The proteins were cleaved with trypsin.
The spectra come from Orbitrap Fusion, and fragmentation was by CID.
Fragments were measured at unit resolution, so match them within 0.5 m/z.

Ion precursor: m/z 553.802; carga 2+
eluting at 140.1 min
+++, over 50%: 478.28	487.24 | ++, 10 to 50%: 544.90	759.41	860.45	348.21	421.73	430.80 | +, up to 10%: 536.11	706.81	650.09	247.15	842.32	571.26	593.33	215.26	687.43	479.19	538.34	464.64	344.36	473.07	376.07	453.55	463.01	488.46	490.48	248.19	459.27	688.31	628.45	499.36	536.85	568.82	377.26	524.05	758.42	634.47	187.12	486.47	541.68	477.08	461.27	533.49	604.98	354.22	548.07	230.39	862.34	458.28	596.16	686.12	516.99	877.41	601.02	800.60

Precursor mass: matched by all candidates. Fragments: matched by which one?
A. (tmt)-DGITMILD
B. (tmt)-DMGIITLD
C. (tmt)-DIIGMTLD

C = (tmt)-DIIGMTLD.

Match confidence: very high
What each peak is:
247.15: y2
348.21: y3
536.11: y5
544.90: precursor-H2O^2+
571.26: b3
759.41: b5
842.32: b6-H2O
860.45: b6